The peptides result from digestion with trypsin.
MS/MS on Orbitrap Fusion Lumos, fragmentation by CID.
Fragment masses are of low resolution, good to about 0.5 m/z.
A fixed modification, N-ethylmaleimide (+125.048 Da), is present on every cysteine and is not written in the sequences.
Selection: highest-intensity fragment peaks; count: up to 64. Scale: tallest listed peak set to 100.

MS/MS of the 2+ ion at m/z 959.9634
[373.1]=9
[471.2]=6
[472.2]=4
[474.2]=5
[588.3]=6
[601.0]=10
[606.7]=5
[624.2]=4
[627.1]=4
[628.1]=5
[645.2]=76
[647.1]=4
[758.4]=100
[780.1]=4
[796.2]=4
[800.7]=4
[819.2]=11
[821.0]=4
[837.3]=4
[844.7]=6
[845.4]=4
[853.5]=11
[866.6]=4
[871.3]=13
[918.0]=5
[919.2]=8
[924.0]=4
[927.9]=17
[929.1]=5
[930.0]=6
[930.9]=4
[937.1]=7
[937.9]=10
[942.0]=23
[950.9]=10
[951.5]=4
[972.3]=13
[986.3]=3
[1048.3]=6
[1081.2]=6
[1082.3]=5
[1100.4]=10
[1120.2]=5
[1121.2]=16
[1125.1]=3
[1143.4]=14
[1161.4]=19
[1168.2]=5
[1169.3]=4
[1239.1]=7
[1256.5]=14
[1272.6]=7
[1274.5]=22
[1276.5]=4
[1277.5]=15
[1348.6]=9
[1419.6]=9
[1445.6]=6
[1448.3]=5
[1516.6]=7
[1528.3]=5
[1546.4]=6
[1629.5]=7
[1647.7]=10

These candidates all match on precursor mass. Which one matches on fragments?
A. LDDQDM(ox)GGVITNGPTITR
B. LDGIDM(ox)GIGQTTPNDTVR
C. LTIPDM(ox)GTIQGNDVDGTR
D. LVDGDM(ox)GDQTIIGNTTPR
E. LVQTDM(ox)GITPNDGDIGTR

D fits best. Count of matched b and y ions: 4 for A, 1 for B, 4 for C, 20 for D and 1 for E.

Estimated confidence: 99%
Ions assigned: y_7 (758.4) | y_6 (645.2) | b_12 (1274.5) | b_11 (1161.4) | b_12-H2O (1256.5) | b_11-H2O (1143.4) | y_9 (972.3) | y_8 (871.3) | b_8 (819.2) | y_8-H2O or y_16^2+ (853.5) | prec-H2O^2+ (950.9) | y_10 (1100.4) | b_16 (1647.7) | y_13 (1419.6) | y_3 (373.1) | y_12 (1272.6) | b_16-H2O (1629.5) | y_14-H2O (1516.6) | b_15 (1546.4) | y_5 (588.3) | b_10 (1048.3) | b_14 (1445.6) | y_4 (474.2) | y_15^2+ (796.2) | b_6 (647.1)